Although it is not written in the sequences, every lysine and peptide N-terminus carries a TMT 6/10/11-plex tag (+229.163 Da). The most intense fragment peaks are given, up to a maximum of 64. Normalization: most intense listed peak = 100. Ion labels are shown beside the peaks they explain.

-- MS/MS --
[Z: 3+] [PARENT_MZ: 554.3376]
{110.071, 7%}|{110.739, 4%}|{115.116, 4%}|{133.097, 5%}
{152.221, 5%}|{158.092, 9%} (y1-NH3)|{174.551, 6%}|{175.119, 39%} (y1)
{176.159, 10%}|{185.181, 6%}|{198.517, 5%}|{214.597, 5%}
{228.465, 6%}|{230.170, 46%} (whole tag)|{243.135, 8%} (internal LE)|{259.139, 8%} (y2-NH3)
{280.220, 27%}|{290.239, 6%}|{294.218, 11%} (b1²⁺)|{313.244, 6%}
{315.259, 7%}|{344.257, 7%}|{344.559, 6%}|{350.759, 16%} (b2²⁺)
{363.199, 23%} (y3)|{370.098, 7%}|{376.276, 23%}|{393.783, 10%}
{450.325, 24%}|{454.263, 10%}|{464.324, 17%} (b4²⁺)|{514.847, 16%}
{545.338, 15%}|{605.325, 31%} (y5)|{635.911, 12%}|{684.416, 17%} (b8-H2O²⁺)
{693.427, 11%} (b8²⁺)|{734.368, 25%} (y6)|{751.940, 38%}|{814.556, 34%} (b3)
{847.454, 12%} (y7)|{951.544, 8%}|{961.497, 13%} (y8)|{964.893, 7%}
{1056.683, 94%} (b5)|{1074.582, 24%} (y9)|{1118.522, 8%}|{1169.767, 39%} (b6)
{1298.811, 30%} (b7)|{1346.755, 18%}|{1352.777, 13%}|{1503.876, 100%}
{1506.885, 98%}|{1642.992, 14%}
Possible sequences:
  KLNLELESTR (0.99)
Modifications: only the fixed ones
Cleavages seen: 9 of 9
Protein: Rho GTPase-activating protein 29 (ARHGAP29, A0A8I3RYP8)
Measured neutral mass: 1659.991 Da
Stretches of unproven order: none

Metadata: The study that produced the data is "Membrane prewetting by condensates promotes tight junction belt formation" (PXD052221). organism=Canis lupus familiaris. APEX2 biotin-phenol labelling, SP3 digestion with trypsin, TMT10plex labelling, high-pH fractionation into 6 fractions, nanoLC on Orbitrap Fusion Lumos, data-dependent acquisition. Recorded for this sample: strain: MDCK-II. Digestion protease: trypsin. MS instrument: Orbitrap Fusion Lumos.